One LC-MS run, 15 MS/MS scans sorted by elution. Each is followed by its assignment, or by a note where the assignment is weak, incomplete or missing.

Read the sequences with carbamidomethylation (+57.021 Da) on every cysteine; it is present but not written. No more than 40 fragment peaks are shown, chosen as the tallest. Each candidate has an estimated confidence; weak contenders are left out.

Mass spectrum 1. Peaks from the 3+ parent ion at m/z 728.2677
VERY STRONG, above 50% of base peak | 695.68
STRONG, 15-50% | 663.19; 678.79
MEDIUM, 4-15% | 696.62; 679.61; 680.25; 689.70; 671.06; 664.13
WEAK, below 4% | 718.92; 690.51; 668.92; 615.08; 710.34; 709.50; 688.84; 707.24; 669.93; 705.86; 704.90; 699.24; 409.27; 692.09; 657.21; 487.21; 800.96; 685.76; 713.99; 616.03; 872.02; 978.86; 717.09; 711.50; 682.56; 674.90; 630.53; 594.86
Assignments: 689.70 y12 2+; 695.68 p-H3PO4 3+
Match: S[+79.9663]GRQES[+79.9663]DEDSDSDQPSRK, 0.35; alternatively S[+79.9663]GRQESDEDS[+79.9663]DSDQPSRK, 0.05; alternatively SGRQES[+79.9663]DEDS[+79.9663]DSDQPSRK, 0.05
The site of the modification is ambiguous.

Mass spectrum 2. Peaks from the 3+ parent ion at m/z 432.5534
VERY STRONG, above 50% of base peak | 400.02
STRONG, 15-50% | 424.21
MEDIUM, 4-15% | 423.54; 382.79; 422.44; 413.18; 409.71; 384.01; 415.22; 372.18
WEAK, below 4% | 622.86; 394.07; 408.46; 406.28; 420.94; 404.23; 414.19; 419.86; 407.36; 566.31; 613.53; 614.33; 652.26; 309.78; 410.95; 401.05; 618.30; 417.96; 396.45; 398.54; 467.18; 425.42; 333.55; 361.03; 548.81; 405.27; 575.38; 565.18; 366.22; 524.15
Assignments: 618.30 y5; 309.78 y5 2+; 404.23 b6 2+; 413.18 b7-H3PO4 2+; 424.21 a3; 400.02 p-H3PO4 3+
Match: RQS[+79.9663]LIEDARK, 0.95
Bonds covered: 2 of 9

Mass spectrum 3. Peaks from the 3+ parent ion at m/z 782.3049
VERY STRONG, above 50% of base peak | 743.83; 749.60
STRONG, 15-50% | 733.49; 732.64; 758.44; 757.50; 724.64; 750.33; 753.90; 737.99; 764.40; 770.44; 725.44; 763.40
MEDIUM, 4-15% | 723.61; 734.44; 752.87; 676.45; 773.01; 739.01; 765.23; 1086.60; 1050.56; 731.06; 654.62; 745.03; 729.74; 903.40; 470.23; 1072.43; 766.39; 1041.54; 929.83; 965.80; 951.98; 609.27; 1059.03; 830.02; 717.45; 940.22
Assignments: 609.27 y5; 470.23 y8 2+ +SEN; 743.83 y13 2+; 903.40 b16-H3PO4 2+; 951.98 b17-H3PO4 2+; 1041.54 b18-H2O 2+; 1050.56 b18 2+ or y18-H2O 2+; 749.60 p-H3PO4 3+
Match: RAS[+79.9663]YDSVEDSSESENS[+79.9663]PVAR, 0.35; alternatively RASYDS[+79.9663]VEDSSESENS[+79.9663]PVAR, 0.30; alternatively RASYDSVEDS[+79.9663]SESENS[+79.9663]PVAR, 0.10; alternatively RASYDSVEDSS[+79.9663]ESENS[+79.9663]PVAR, 0.10
The site of the modification is ambiguous.
Protein match: Protein piccolo (Pclo, Q9QYX7)

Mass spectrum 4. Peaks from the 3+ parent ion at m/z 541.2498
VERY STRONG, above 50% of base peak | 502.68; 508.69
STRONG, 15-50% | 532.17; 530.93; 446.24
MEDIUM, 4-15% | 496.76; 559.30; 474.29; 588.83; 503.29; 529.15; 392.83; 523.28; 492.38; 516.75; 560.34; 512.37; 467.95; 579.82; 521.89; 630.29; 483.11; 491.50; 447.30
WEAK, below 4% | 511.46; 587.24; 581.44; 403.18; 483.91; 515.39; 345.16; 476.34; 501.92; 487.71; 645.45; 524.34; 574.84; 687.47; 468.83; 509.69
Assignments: 345.16 y3 +LGR; 446.24 y4 +T; 559.30 y5 +L; 392.83 y8 2+ +PGA; 496.76 b10 2+; 532.17 b11 2+ +A; 588.83 b12 2+ +L; 483.11 b11-H3PO4 2+; 523.28 b11-H2O 2+; 508.69 p-H3PO4 3+; 447.30 y4 13C; 560.34 y5 13C
Match: GSHSQSSS[+79.9663]PGALTLGR, 0.40; alternatively GS[+79.9663]HSQSSSPGALTLGR, 0.25; alternatively GSHS[+79.9663]QSSSPGALTLGR, 0.20; alternatively GSHSQSS[+79.9663]SPGALTLGR, 0.05
The site of the modification is ambiguous.
Protein match: Synapsin-1 (Syn1, O88935)

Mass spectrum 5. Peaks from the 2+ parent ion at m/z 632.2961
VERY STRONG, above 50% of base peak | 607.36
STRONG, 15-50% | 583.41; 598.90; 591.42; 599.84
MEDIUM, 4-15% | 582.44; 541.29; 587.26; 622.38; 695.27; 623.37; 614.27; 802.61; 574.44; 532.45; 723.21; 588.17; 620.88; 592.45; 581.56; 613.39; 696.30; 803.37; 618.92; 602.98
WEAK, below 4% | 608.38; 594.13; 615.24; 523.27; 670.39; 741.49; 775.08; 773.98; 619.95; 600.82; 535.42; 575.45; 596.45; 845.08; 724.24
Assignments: 541.29 y5; 670.39 y6 +E; 594.13 b5; 723.21 b6 +E; 695.27 a6; 583.41 p-H3PO4 2+; 724.24 b6 13C
Match: T[+79.9663]PDSLEPSPLK, 0.35; alternatively TPDS[+79.9663]LEPSPLK, 0.25
The site of the modification is ambiguous.

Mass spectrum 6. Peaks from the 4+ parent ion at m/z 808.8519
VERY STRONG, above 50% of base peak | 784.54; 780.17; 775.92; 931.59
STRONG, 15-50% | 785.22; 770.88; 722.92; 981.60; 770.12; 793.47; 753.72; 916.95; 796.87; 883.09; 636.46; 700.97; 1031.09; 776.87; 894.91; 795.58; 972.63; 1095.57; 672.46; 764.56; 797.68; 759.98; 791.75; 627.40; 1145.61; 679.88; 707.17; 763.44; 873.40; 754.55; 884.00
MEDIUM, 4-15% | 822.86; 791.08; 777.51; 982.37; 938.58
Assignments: 707.17 y5; 679.88 y11 2+; 822.86 y14 2+ +SQA; 873.40 y15 2+ +T; 916.95 y16 2+ +S; 981.60 y17 2+ +E; 1031.09 y18 2+ +V; 1145.61 y21 2+ +TGA; 636.46 b14 2+; 700.97 b15 2+ +E; 784.54 p-H3PO4 4+
Match: KAEGATLSNATGAVESTSQAGDRGS[+79.9663]VSS[+79.9663]YDR, 0.20; alternatively KAEGATLSNATGAVESTSQAGDRGS[+79.9663]VS[+79.9663]SYDR, 0.15; alternatively KAEGATLSNATGAVESTS[+79.9663]QAGDRGSVSS[+79.9663]YDR, 0.10; alternatively KAEGATLSNATGAVESTS[+79.9663]QAGDRGSVS[+79.9663]SYDR, 0.10
The site of the modification is ambiguous.

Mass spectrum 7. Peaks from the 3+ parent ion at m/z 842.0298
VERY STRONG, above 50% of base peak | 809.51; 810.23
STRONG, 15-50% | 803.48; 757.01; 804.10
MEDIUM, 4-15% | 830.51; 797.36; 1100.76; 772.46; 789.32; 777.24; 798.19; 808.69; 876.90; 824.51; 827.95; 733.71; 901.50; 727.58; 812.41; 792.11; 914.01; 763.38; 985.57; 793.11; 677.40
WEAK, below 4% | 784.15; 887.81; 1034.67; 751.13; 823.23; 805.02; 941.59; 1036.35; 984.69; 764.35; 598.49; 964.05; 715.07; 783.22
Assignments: 772.46 y8; 901.50 y9 +E; 941.59 y18 2+; 812.41 b15 2+; 876.90 b16 2+ +E; 830.51 y16-H2O 2+; 677.40 b13-H3PO4 2+; 763.38 b15-H3PO4 2+; 803.48 b15-H2O 2+; 804.10 b15-NH3 2+; 827.95 b16-H3PO4 2+; 914.01 b18-H3PO4 2+; 809.51 p-H3PO4 3+
Match: S[+79.9663]ASTESGFHNHTDTAEGDVLAAAR, 0.30; alternatively SAS[+79.9663]TESGFHNHTDTAEGDVLAAAR, 0.15; alternatively SASTES[+79.9663]GFHNHTDTAEGDVLAAAR, 0.15; alternatively SASTESGFHNHT[+79.9663]DTAEGDVLAAAR, 0.10
The site of the modification is ambiguous.

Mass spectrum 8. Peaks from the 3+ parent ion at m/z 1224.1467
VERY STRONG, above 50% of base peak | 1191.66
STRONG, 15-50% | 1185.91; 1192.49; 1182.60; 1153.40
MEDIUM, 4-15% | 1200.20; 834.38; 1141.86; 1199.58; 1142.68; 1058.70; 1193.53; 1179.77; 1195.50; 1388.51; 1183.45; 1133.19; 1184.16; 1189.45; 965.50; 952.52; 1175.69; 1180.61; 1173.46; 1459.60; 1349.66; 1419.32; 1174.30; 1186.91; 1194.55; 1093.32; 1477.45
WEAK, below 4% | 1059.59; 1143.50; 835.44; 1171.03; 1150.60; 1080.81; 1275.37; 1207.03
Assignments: 834.38 y7; 965.50 y8 +M; 1459.60 y12; 952.52 y16 2+; 1058.70 y18 2+ +PD; 1141.86 y19 2+ +S[+79.9663]; 1199.58 y20 2+ +D; 1388.51 b14
Match: GPSSQEDESGGLEDS[+79.9663]PDRGACST[+79.9663]PEMPQFESVK, 0.55; alternatively GPSSQEDESGGLEDS[+79.9663]PDRGACS[+79.9663]TPEMPQFESVK, 0.30
The site of the modification is ambiguous.
Protein match: Band 4.1-like protein 1 (Epb41l1, Q9Z2H5)

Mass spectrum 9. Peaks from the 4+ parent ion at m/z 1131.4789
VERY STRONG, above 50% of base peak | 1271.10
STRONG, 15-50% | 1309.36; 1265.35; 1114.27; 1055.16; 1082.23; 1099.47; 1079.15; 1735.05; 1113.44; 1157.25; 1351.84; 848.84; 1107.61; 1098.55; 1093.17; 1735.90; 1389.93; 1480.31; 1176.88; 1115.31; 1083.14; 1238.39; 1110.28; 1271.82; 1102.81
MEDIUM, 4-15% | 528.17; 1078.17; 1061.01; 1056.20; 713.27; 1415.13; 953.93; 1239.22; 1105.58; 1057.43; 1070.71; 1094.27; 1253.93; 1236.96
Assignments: 1055.16 y8; 528.17 y8 2+; 848.84 y13 2+; 1265.35 y20 2+; 1480.31 y24 2+; 1271.10 y32 3+; 1309.36 y33 3+ +N; 713.27 b7; 1735.05 b31 2+; 1078.17 y18-H3PO4 2+; 1056.20 y8 13C
Match: AAVEDINPADDPNNQGEDEFEEAEQVREENLPEES[+79.9663]EEQK, 0.90
Bonds covered: 6 of 38
Protein match: Golgi integral membrane protein 4 (Golim4, Q8BXA1)

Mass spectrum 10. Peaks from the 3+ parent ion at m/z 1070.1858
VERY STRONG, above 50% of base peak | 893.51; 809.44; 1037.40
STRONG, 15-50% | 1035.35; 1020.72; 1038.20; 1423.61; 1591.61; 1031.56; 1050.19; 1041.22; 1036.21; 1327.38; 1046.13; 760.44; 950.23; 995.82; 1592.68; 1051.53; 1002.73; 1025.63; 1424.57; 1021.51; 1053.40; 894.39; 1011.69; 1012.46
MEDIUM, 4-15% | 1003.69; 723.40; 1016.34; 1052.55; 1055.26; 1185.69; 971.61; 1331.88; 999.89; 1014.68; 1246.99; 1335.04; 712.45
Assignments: 723.40 y7; 809.44 y15 2+; 893.51 y17 2+ +PA; 950.23 y18 2+ +L; 1053.40 b12; 1423.61 b15 +EQL; 1591.61 b17 +PA; 1035.35 b12-H2O; 1037.40 p-H3PO4 3+; 1036.21 b12-H2O 13C; 1424.57 b15 13C; 1592.68 b17 13C
Match: VPMAGVGGTEGPEQLPAPCPSQTGS[+79.9663]PPVGLIK, 0.50

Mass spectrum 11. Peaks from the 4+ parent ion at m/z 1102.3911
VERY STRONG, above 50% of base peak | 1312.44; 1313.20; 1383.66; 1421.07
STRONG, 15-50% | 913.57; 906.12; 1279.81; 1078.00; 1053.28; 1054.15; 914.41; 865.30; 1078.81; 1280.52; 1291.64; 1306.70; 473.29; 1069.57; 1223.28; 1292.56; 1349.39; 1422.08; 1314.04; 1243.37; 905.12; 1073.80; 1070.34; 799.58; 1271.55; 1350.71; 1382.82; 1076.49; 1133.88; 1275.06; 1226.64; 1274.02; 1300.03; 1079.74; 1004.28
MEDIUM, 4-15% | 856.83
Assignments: 473.29 y4; 1243.37 y21 2+; 1291.64 y22 2+ +P; 1383.66 b12; 799.58 b14 2+ +DV; 856.83 b15 2+ +D; 913.57 b16 2+ +L; 1133.88 b20 2+; 1382.82 b36 3+; 1279.81 b34-H3PO4 3+; 1312.44 b24 2+ or b34 3+; 1078.00 p-H3PO4 4+
Match: FSEMMDHM[+15.9949]GGDEDVDLPEVDGADDDS[+79.9663]QDS[+79.9663]DDEKMPDLE, 0.30; alternatively FSEMM[+15.9949]DHMGGDEDVDLPEVDGADDDS[+79.9663]QDS[+79.9663]DDEKMPDLE, 0.25; alternatively FSEM[+15.9949]MDHMGGDEDVDLPEVDGADDDS[+79.9663]QDS[+79.9663]DDEKMPDLE, 0.25
The site of the modification is ambiguous.
Protein match: Prostaglandin E synthase 3 (Ptges3, Q9R0Q7)

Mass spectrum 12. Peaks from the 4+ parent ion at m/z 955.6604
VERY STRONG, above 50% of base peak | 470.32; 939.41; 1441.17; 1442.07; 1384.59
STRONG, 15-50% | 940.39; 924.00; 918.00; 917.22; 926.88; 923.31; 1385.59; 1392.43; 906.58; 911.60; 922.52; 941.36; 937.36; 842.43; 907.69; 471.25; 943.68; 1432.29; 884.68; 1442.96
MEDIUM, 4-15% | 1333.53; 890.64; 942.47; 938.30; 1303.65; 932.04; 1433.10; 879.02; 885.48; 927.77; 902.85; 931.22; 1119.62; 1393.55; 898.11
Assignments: 842.43 y8; 939.41 y9 +P; 470.32 y9 2+; 1384.59 b25 2+; 1441.17 b26 2+ +L; 922.52 y9-NH3; 1392.43 b26-H3PO4 2+; 931.22 p-H3PO4 4+; 940.39 y9 13C
Match: GHDLS[+79.9663]PLASDILTNTSGS[+79.9663]M[+15.9949]DEGDDYLPPTTPAVEK, 0.10; alternatively GHDLS[+79.9663]PLASDILTNTS[+79.9663]GSM[+15.9949]DEGDDYLPPTTPAVEK, 0.10; alternatively GHDLS[+79.9663]PLAS[+79.9663]DILTNTSGSM[+15.9949]DEGDDYLPPTTPAVEK, 0.10; alternatively GHDLS[+79.9663]PLASDILTNT[+79.9663]SGSM[+15.9949]DEGDDYLPPTTPAVEK, 0.05
The site of the modification is ambiguous.

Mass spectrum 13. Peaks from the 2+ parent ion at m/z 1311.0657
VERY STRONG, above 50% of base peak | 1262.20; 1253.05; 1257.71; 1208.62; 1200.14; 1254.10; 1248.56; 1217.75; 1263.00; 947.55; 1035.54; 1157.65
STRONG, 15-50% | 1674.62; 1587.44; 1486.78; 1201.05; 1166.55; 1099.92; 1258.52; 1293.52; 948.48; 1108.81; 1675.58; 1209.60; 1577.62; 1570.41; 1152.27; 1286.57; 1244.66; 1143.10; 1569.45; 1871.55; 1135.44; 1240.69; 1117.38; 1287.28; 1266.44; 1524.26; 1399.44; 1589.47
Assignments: 947.55 y9; 1135.44 y11 +TS; 1589.47 y15; 1286.57 b11; 1587.44 b14 +EAT; 1674.62 b15 +S; 1266.44 b23 2+; 1569.45 b14-H2O; 1217.75 b23-H3PO4 2+; 1117.38 b21-H3PO4 2+ or y11-H2O; 1262.20 p-H3PO4 2+; 948.48 y9 13C; 1570.41 b14-H2O 13C; 1675.58 b15 13C
Match: DKEETEGNES[+79.9663]SEATSPVNAIYSLA, 0.40; alternatively DKEETEGNESS[+79.9663]EATSPVNAIYSLA, 0.30; alternatively DKEET[+79.9663]EGNESSEATSPVNAIYSLA, 0.20
The site of the modification is ambiguous.
Protein match: Neurofascin (Nfasc, Q810U3)

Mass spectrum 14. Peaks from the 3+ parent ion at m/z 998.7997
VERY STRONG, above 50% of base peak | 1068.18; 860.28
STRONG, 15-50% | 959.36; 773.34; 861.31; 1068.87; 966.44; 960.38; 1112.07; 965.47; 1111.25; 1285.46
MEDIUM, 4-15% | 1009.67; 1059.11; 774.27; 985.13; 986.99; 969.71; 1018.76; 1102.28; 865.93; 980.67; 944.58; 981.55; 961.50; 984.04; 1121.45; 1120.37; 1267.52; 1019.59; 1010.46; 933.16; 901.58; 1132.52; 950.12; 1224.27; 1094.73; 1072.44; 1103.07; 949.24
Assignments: 773.34 y8; 860.28 y9 +S; 959.36 y10 +V; 1072.44 y11 +L; 1285.46 b11; 1068.18 b20 2+; 1224.27 b23 2+ +SPQ; 1267.52 b11-H2O; 865.93 b16-H2O 2+; 969.71 b19-H3PO4 2+; 1009.67 b19-H2O 2+; 1059.11 b20-H2O 2+; 1018.76 b19 2+ or b20-H3PO4 2+; 1111.25 b22-H3PO4 2+ or b21 2+; 774.27 y8 13C; 861.31 y9 13C; 960.38 y10 13C
Match: IYIDS[+79.9663]PTNTSISAASFSSLVSPQGGDGSR, 0.55; alternatively IY[+79.9663]IDSPTNTSISAASFSSLVSPQGGDGSR, 0.10; alternatively IYIDSPTNT[+79.9663]SISAASFSSLVSPQGGDGSR, 0.05
The site of the modification is ambiguous.

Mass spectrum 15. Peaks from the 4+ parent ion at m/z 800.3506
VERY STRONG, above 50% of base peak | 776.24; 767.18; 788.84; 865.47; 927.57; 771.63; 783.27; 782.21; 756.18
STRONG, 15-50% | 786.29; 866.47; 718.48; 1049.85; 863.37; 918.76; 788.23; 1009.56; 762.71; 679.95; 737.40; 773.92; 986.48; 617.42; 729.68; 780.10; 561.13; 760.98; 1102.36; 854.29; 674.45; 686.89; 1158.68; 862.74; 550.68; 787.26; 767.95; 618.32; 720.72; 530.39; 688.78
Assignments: 530.39 y4; 617.42 y5 +S; 718.48 y6 +T; 865.47 y7 +F; 863.37 y16 2+; 927.57 y17 2+ +E; 756.18 b6; 1158.68 b21-H2O 2+; 561.13 y10 2+ or b5-H3PO4; 1049.85 y19 2+ or y9; 776.24 p-H3PO4 4+; 866.47 y7 13C
Match: VYQTS[+79.9663]PTDEDEEDDESSAAALFTSELLR, 0.60; alternatively VYQTSPTDEDEEDDESS[+79.9663]AAALFTSELLR, 0.10; alternatively VYQT[+79.9663]SPTDEDEEDDESSAAALFTSELLR, 0.05; alternatively VYQTSPT[+79.9663]DEDEEDDESSAAALFTSELLR, 0.05
The site of the modification is ambiguous.
Protein match: Traf2 and NCK-interacting protein kinase (Tnik, P83510)

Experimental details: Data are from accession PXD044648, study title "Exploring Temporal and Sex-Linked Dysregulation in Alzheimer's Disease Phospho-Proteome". Taxon: Mus musculus. Recorded for this sample: material: hippocampus; time: 9 months of age; extract: TiO2-enriched phosphopeptides. Digestion of the proteins employed trypsin. Mass spectrometer LTQ Orbitrap Elite, fragmentation CID. The fragment scans are low resolution (about ±0.5 m/z).